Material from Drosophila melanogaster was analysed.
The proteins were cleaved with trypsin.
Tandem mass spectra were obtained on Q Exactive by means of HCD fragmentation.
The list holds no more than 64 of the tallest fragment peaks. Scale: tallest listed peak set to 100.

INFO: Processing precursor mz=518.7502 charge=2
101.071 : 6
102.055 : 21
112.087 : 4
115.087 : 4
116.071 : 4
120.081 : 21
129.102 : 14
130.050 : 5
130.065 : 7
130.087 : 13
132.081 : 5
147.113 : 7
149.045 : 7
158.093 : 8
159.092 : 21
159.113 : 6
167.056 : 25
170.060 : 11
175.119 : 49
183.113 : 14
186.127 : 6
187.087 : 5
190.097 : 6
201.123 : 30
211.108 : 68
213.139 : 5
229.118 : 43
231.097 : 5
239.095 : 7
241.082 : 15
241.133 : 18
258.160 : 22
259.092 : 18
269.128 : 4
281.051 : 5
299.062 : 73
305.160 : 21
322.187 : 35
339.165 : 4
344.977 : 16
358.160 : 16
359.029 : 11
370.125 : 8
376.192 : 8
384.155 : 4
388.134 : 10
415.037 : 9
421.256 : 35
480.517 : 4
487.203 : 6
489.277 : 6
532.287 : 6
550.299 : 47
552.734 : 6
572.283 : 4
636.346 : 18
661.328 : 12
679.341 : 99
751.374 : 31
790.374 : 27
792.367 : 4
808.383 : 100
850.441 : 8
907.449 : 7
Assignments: [(175.119, "y1 +R"), (322.187, "y2 +F"), (421.256, "y3 +V"), (550.299, "y4 +E"), (679.341, "y5 +E"), (808.383, "y6 +E"), (907.449, "y7 +V"), (130.050, "b1 +[Acetyl]-S"), (229.118, "b2 +V"), (358.160, "b3 +E"), (487.203, "b4 +E"), (158.093, "y1-NH3"), (305.160, "y2-NH3"), (532.287, "y4-H2O"), (661.328, "y5-H2O"), (790.374, "y6-H2O"), (211.108, "b2-H2O"), (102.055, "a1"), (201.123, "a2"), (231.097, "int EE-CO"), (241.082, "int EE-H2O"), (259.092, "int EE"), (370.125, "int EEE-H2O"), (388.134, "int EEE"), (112.087, "immonium R-NH3"), (120.081, "immonium F")]
Peptide call: [Acetyl]-SVEEEVFR (confidence 0.99)
Formula: C45H69N11O17
Calculated mass: 1035.4873 Da
Error: -1.4 ppm
Backbone bonds with an ion: 7 of 7
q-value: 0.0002
Protein match: Transcription elongation factor S-II (TfIIS, P20232)
Organism: Drosophila melanogaster
Observed mass: 1035.486 Da
Order not shown by the fragments: none